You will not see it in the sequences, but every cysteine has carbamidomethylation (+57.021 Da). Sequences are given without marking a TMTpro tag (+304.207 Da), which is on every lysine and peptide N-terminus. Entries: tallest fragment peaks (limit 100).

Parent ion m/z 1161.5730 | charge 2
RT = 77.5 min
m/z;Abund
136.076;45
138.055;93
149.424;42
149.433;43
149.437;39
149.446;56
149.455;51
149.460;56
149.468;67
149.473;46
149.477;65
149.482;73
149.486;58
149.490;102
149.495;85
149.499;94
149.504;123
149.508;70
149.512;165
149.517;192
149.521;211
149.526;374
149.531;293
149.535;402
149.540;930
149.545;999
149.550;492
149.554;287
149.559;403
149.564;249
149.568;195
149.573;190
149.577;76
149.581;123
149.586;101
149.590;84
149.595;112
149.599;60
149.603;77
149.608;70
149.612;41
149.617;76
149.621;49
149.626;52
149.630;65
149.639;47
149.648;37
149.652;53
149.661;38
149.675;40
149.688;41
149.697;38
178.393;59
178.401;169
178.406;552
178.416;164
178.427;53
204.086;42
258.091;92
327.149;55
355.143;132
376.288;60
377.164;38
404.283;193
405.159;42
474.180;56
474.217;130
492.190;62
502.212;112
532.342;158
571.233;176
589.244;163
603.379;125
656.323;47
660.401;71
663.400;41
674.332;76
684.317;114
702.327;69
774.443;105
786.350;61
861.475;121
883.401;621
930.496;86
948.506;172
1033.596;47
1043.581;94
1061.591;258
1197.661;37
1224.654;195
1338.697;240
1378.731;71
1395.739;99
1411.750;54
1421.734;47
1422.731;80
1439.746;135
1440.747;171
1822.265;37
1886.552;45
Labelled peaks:
786.350  y_6
883.401  y_7
404.283  b_1
532.342  b_2
603.379  b_3
660.401  b_4
774.443  b_5
861.475  b_6
948.506  b_7
1061.591  b_8
1224.654  b_9
1338.697  b_10
1439.746  b_11
930.496  b_7-18
1043.581  b_8-18
1421.734  b_11-18
1422.731  b_11-17
376.288  a_1
1033.596  a_8
1411.750  a_11
355.143  int. PPC
405.159  int. PCF
492.190  int. PCFS
502.212  int. PPCF
589.244  int. PPCFS
702.327  int. PPCFSI
136.076  imm. Y
1440.747  b_11 13C
Proposed sequence: VQAGNSSLYNTPPCFSIY
Confidence in the match: 99%
Modified residues: only the fixed ones
Molecular formula: C98[13C]7H157N23[15N]2O32S
Calculated mass: 2321.1323 Da
Mass error: -0.4 ppm
Explained intensity: 27%
Bond coverage: 12 of 17
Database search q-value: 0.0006
Protein's organism: Homo sapiens
Observed mass: 2321.131 Da

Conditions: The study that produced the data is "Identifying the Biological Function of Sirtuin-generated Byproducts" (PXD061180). organism=Homo sapiens. Experimental condition: strain: HCT116; material: cell lysate; extract: soluble fraction after 48-58 °C heat gradient; multiplexed treatments: water control, O-acetyl-ADP-ribose, ADP-ribose, nicotinamide, NAD, AMP (1 mM each). Digestion enzyme: trypsin. The spectra come from Orbitrap Fusion Lumos, and fragmentation was by HCD.